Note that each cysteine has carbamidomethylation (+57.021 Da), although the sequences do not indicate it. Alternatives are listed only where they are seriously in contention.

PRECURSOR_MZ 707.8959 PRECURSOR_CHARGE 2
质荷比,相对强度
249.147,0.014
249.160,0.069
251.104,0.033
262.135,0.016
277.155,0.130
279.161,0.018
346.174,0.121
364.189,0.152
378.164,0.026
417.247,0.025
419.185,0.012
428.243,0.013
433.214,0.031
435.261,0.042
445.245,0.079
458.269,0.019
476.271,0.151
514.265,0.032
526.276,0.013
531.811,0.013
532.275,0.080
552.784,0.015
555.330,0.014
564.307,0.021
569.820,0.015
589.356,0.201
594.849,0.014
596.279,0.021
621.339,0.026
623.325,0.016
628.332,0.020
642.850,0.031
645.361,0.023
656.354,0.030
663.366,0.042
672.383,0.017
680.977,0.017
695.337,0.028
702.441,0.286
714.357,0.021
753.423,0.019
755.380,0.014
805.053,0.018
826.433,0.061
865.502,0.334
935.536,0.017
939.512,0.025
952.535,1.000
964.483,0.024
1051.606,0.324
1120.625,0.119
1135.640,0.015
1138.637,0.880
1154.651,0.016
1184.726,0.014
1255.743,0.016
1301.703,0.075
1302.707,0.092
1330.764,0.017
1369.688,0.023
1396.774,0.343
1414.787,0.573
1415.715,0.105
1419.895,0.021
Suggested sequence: LYSVSYLLK[hydroxyisobutyryl]DK
Conf.: 90%
Elemental formula: C67H107N13O20 | Theoretical neutral mass: 1413.7755 Da | Share of listed intensity explained: 79% | Bond coverage: 8 of 10 | Organism: Mus musculus | Observed mass: 1413.777 Da
Peaks accounted for:
476.271,y(3)
589.356,y(4)
702.441,y(5)
865.502,y(6)
952.535,y(7)
1051.606,y(8)
1138.637,y(9)
569.820,y(9) 2+
1301.703,y(10)
277.155,b(2)
364.189,b(3)
826.433,b(7)
939.512,b(8)
1120.625,y(9)-H2O
346.174,b(3)-H2O
445.245,b(4)-H2O
532.275,b(5)-H2O
695.337,b(6)-H2O
1135.640,b(9)-H2O
249.160,a(2)
1414.787,parent
251.104,internal-YS
1302.707,y(10) isotope

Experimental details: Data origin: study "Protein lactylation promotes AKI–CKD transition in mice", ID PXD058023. The sample derives from Mus musculus. Recorded for this sample: material: kidney. Protein digestion was performed with trypsin. Source instrument: timsTOF Pro. The software merged each recognised isotope cluster into one peak at charge 1.